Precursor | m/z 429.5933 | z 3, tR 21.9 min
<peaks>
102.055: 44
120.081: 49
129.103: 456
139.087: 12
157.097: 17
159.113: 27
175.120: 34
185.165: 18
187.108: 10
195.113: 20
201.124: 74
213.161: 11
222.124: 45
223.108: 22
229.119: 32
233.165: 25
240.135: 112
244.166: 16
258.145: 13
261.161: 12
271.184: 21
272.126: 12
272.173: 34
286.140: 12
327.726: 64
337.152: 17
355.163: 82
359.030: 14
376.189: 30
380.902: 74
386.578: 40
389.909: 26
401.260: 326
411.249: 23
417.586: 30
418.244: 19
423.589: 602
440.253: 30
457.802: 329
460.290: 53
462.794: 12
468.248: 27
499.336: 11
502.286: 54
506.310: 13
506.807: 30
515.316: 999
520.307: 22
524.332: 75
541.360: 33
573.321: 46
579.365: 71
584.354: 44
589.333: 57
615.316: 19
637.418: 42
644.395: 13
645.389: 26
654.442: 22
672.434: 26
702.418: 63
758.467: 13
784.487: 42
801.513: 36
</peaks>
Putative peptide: EKDIFILRPR (0.99)
Mods: none; Formula: C59H99N17O15; Monoisotopic mass: 1285.7507 Da; Mass error: +5.8 ppm; Explained intensity: 72%; Source protein: Protein translocase subunit SecD (secD, Q72B20); Residues: 83-92; Organism: Nitratidesulfovibrio vulgaris; Observed mass: 1285.758 Da
Assignments: 515.32 y8++, 423.59 prec-H2O+++, 457.80 y7++, 401.26 y6++, 240.14 b2-H2O+, 355.16 b3-H2O+, 524.33 y4-NH3+, 201.12 internal-DI-CO, 579.37 y9++, 327.73 y5++, 120.08 immonium F, 102.06 a1+, 784.49 y6-NH3+, 637.42 y5-NH3+, 386.58 y9+++, 801.51 y6+, 175.12 y1+, 272.17 y2+, 541.36 y4+, 229.12 internal-DI, 376.19 internal-DIF, 506.81 y8-NH3++, 468.25 b4-H2O+, 233.17 internal-IF-CO, 411.25 y3-NH3+, 654.44 y5+, 271.18 y4++, 615.32 b5-H2O+, 506.31 y8-H2O++, 258.15 b2+, 261.16 internal-IF

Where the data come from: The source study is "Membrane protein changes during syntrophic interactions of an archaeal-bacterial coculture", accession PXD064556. Species listed for the study: Nitratidesulfovibrio vulgaris str. Hildenborough and Methanococcus maripaludis S2. Conditions of this sample: material: whole cells; medium: CCMA medium, anaerobic, 37 °C; time: stationary phase. The proteins were cleaved with trypsin. The fragmentation method was HCD, and the measurements were made on Orbitrap Exploris 480.